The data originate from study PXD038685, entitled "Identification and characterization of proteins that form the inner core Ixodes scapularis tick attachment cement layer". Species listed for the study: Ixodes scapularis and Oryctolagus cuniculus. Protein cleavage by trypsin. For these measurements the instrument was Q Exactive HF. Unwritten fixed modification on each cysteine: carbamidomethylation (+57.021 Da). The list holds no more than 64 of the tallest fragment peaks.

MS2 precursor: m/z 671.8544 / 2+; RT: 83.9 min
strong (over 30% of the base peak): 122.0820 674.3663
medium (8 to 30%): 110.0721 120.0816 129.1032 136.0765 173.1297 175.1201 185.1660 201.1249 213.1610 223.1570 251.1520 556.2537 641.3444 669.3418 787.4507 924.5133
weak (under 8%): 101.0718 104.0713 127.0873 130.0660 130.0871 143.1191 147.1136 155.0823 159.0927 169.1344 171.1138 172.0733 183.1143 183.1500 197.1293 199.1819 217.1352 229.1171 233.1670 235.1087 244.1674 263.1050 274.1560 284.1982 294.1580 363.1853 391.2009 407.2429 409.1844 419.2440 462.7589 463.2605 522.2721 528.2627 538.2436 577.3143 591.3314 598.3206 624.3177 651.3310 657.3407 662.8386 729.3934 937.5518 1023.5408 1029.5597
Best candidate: FN[Deamidated]GVHIPASPFR
Confidence in the match: very high, 99%
PTMs: deamidation on N2
Monoisotopic mass: 1341.6830 Da
Explained intensity: 57%
Cleavages seen: 8 of 11
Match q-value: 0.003
Source protein: Uncharacterized protein (IscW_ISCW022060, B7QB85)
Organism: Ixodes scapularis
Peak annotations:
110.0721  imm H
120.0816  imm F
175.1201  y(1)
223.1570  internal HI-28
235.1087  a(2)
251.1520  internal HI
263.1050  b(2)
294.1580  internal GVH
407.2429  internal GVHI
409.1844  internal N[Deamidated]GVH
419.2440  y(3)
462.7589  y(8)^2
463.2605  y(8)^2+i
528.2627  a(5)
538.2436  b(5)-18
556.2537  b(5)
577.3143  y(5)
598.3206  y(11)^2
641.3444  a(6)
651.3310  b(6)-18
657.3407  y(6)-17
669.3418  b(6)
674.3663  y(6)
787.4507  y(7)
924.5133  y(8)